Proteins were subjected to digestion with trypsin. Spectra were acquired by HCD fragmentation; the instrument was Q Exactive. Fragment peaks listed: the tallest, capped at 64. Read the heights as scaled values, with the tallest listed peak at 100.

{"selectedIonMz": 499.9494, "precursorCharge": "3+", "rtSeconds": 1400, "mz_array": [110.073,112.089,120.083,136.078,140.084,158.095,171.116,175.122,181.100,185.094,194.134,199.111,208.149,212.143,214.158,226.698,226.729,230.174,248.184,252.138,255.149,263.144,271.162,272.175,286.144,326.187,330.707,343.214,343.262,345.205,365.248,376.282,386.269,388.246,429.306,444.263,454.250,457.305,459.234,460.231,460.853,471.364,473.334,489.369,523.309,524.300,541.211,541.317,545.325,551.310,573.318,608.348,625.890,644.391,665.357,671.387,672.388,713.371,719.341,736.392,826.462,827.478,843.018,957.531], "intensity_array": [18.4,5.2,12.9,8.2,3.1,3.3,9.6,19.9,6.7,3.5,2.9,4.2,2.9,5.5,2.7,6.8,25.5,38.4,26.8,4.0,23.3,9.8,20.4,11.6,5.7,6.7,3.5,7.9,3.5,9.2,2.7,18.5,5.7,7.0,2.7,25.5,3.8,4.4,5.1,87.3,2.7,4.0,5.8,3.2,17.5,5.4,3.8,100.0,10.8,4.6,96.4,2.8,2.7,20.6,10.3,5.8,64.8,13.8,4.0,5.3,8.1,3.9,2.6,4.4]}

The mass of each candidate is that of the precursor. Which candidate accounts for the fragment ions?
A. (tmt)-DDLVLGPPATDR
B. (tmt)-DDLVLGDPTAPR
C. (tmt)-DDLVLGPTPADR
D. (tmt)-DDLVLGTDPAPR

Choice B, (tmt)-DDLVLGDPTAPR. Matched b and y ions by option: 7 for A, 13 for B, 8 for C and 9 for D.

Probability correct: 0.99
Explained peaks:
112.089 → immonium R-NH3
158.095 → y1-NH3
171.116 → int. LG
175.122 → y1
181.100 → int. PT-H2O
199.111 → int. PT
230.174 → tag ion
255.149 → y2-NH3
271.162 → y5 2+
272.175 → y2
286.144 → int. LGD
326.187 → y3-NH3
343.214 → y3
345.205 → b1
444.263 → y4
460.231 → b2
523.309 → y5-H2O
541.317 → y5
545.325 → a3
573.318 → b3
644.391 → a4
672.388 → b4
713.371 → y7
826.462 → y8
827.478 → y8 13C
957.531 → b7